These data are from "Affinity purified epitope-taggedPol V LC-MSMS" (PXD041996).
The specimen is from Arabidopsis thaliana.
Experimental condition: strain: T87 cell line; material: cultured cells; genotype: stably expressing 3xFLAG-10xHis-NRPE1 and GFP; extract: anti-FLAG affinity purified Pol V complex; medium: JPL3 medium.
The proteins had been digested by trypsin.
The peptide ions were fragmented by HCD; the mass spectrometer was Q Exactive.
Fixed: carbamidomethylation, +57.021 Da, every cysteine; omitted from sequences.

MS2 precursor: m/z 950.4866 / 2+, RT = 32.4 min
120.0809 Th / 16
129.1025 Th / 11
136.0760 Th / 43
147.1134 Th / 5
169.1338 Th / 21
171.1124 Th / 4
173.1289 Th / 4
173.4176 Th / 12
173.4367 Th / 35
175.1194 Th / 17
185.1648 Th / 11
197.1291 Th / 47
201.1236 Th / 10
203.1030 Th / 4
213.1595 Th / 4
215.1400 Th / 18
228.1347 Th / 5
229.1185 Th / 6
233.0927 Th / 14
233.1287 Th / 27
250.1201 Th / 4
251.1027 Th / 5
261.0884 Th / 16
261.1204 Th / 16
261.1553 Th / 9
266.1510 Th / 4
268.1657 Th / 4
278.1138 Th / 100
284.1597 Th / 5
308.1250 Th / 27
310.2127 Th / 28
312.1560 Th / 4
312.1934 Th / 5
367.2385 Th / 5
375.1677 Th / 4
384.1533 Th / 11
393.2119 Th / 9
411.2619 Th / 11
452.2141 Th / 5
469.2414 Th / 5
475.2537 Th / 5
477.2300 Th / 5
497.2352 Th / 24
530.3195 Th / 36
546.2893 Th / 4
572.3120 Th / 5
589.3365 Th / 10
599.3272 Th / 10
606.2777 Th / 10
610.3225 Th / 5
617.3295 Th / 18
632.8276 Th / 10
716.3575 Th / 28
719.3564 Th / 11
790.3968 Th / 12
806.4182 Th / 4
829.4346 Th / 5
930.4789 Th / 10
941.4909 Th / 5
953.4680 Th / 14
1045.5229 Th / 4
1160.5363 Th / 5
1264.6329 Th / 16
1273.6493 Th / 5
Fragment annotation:
| m/z | ion |
|---|---|
| 175.1194 | y1 |
| 384.1533 | b4-NH3 |
| 497.2352 | b5-NH3 |
| 610.3225 | b6-NH3 |
| 716.3575 | y6 |
| 829.4346 | y7 |
| 930.4789 | y8 |
| 941.4909 | parent-H2O^2 |
| 953.4680 | b9-NH3 |
| 1045.5229 | y9 |
| 1160.5363 | y10 |
| 1264.6329 | b12-NH3 |
| 1273.6493 | y11 |
Putative IDs:
1. QGTNILLDDTLPTEVDR | 90%
Modifications: none; Formula: C80H134N22O31; Precursor mass error: +0.1 ppm; Explained intensity: 18%; Bonds covered: 7 of 16; Order not fixed by the main ion series: Q1-L6, P12-D16